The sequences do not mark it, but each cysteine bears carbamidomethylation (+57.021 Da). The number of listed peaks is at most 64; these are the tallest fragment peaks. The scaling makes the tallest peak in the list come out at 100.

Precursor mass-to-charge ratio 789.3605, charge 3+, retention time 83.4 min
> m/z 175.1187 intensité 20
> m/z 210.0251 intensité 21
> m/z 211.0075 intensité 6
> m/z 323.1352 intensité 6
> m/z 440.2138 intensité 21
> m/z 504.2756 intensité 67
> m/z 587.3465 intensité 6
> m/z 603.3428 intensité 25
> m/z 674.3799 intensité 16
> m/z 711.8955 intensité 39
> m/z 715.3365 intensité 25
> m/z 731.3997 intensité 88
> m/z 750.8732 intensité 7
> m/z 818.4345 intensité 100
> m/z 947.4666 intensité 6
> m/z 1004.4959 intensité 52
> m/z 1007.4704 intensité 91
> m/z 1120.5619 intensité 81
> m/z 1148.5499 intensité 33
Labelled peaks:
175.1187 → y1
504.2756 → y4
603.3428 → y5
674.3799 → y6
731.3997 → y7
818.4345 → y8
947.4666 → y9
1004.4959 → y10
1148.5499 → y12
715.3365 → b8
Leading candidate: VSGGSQAQSTDAEGSGESGAVSELR
Probability correct: 0.90
Mods: none; Elemental formula: C92H152N30O43; Calculated mass: 2365.0630 Da; Mass error: -1.4 ppm; Share of listed intensity explained: 61%; Cleavages seen: 10 of 24; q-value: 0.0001; Protein match: Uncharacterized protein (PP_3795, Q88GC9); Residues: 49-73; Species: Pseudomonas putida; Precursor neutral mass: 2365.060 Da; Residues whose order the peaks leave open: V1-Q8, S9-E13, G14-S15, S22-L24

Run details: Sample source (organism): Pseudomonas putida KT2440. Conditions of this sample: strain: PaW85 (KT2440 isogenic); material: whole cells; genotype: wild type; medium: M9 glucose + casamino acids; time: mid-log phase. Enzyme: trypsin. Instrument of acquisition: LTQ Orbitrap XL.